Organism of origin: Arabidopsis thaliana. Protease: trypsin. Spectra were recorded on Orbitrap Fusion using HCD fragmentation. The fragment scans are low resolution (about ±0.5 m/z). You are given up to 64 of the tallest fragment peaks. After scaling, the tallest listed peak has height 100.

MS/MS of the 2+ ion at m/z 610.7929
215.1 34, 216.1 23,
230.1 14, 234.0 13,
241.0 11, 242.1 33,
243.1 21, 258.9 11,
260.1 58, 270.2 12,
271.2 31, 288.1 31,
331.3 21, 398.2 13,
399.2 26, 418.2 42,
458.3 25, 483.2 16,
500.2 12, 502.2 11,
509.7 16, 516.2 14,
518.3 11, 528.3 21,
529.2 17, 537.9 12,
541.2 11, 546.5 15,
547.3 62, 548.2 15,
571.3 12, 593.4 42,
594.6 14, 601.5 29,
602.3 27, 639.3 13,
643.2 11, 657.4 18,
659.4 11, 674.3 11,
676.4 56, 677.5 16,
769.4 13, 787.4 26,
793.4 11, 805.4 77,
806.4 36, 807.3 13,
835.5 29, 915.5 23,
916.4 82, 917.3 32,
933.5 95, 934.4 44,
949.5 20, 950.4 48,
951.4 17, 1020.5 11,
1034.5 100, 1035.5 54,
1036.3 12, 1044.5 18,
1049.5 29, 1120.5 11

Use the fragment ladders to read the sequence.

The precursor at m/z 610.7929 with charge 2+ has a neutral mass of 1219.571 Da.

y ladder, read from the C-terminal end, beginning with water plus a proton (19.018):
y? 331.3: +312.3 = a mass that would fit R + R
y? 418.2: +86.9 = S
y? 547.3: +129.1 = E
y? 676.4: +129.1 = E
y? 805.4: +129.0 = E
y? 933.5: +128.1 = K/Q
y? 1034.5: +101.0 = T
Difference between MH+ and the last y ion: 186.1 = W

The b ions, taken from the N-terminus, build up from a proton (1.007):
b2 288.1: +287.1 = a gap, perhaps M + R, or T + W
b? 674.3: +386.2 = a gap that this step does not resolve

Sequence with mass gaps: WT(K/Q)EEES[312.3].

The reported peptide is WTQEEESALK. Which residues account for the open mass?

312.3 Da is ALK, whose residues add up to 312.216.
Peptide mass: 1219.572 Da (calculated).

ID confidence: 99%
Fragment assignments:
y3 331.3
y4 418.2
y5 547.3
y6 676.4
y7 805.4
y8 933.5
y9 1034.5
b2 288.1
b5 674.3
y2-H2O 242.1
y7-H2O 787.4
y8-H2O 915.5
b2-H2O 270.2
b3-H2O 398.2
b3-NH3 399.2
a2 or y2 260.1
y5 isotope 548.2
y6 isotope 677.5
y7 isotope 806.4
y8 isotope 934.4
y9 isotope 1035.5